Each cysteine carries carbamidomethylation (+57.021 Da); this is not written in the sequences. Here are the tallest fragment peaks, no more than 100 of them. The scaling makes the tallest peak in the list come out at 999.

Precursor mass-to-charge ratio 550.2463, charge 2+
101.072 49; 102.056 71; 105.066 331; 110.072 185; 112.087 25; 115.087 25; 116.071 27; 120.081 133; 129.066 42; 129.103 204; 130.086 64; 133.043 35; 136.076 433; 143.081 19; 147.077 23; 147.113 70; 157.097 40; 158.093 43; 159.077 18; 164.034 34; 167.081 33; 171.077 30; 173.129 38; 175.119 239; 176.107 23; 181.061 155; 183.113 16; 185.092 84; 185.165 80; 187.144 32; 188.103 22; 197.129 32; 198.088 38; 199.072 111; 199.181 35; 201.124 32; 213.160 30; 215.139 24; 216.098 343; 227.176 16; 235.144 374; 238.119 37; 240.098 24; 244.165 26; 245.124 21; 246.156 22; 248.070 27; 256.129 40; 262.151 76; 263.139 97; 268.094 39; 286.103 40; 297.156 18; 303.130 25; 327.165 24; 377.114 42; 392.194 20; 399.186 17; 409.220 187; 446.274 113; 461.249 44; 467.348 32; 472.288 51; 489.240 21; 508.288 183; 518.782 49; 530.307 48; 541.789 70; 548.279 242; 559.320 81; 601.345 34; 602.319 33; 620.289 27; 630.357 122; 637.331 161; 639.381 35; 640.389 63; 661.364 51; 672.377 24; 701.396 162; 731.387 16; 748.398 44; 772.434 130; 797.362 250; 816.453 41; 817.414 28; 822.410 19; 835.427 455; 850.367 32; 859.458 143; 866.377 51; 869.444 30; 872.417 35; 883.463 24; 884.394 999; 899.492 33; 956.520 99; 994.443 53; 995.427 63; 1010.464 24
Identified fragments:
* 175.12 = y1 +R
* 262.15 = y2 +S
* 409.22 = y3 +F
* 508.29 = y4 +V
* 637.33 = y5 +E
* 797.36 = y6 +C
* 399.19 = y6(2+)
* 884.39 = y7 +S
* 216.10 = b2 +SQ
* 303.13 = b3 +S
* 158.09 = y1-17
* 245.12 = y2-17
* 392.19 = y3-17
* 866.38 = y7-18
* 994.44 = y8-18
* 995.43 = y8-17
* 198.09 = b2-18
* 199.07 = b2-17
* 286.10 = b3-17
* 188.10 = a2
* 377.11 = internal SCE
* 101.07 = Q immonium
* 102.06 = E immonium
* 112.09 = R-17 immonium
* 120.08 = F immonium
* 133.04 = C(cam) immonium
Suggested sequence: SQSCEVFSR, probability 0.99
Modified residues: only the fixed ones
Mass error: +1.5 ppm
Matched intensity: 38%
Backbone bonds with an ion: 7 of 8
Organism: Trypanosoma brucei
Residues whose order the peaks leave open: S1-Q2

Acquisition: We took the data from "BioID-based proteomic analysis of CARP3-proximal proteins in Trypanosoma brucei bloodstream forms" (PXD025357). Sample: Trypanosoma brucei. Recorded for this sample: material: cells; time: bloodstream form. Proteins were cut into peptides with trypsin. Tandem mass spectra were obtained on Q Exactive. Note that fragments of known charge are reported as if singly charged.